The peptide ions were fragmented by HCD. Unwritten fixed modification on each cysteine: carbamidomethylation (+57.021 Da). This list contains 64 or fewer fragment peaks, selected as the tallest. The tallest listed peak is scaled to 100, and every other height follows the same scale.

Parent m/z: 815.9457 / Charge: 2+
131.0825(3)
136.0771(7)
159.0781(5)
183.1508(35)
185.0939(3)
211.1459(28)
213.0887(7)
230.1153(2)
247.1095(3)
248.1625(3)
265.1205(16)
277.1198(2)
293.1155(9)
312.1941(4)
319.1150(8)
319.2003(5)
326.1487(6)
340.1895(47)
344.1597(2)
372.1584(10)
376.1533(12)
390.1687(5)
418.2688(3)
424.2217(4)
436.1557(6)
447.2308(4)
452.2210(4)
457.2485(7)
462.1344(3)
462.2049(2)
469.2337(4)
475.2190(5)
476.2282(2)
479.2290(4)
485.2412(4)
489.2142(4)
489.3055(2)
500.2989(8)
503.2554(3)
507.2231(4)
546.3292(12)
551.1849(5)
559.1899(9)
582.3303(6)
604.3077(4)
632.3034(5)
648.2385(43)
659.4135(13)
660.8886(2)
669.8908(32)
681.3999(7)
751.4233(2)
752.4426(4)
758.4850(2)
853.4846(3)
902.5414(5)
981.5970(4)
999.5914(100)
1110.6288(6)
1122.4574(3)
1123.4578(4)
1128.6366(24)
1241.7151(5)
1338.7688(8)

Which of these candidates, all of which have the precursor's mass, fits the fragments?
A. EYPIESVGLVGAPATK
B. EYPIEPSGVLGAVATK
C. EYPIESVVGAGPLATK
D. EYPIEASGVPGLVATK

EYPIEPSGVLGAVATK, labeled B. Matched b and y ions by option: 13 for A, 19 for B, 13 for C and 14 for D.

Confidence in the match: 0.99
Identified fragments:
| m/z | ion |
|---|---|
| 136.0771 | imm(Y) |
| 183.1508 | internal PI-CO |
| 185.0939 | internal PS |
| 211.1459 | internal PI |
| 248.1625 | y2 |
| 265.1205 | a2 |
| 293.1155 | b2 |
| 319.2003 | y3 |
| 340.1895 | internal PIE |
| 372.1584 | b3-H2O |
| 390.1687 | b3 |
| 418.2688 | y4 |
| 485.2412 | b4-H2O |
| 489.3055 | y5 |
| 500.2989 | y11++ |
| 503.2554 | b4 |
| 546.3292 | y6 |
| 632.3034 | b5 |
| 659.4135 | y7 |
| 660.8886 | y14-H2O++ |
| 669.8908 | y14++ |
| 751.4233 | y15++ |
| 758.4850 | y8 |
| 902.5414 | y10 |
| 999.5914 | y11 |
| 1110.6288 | y12-H2O |
| 1128.6366 | y12 |
| 1241.7151 | y13 |
| 1338.7688 | y14 |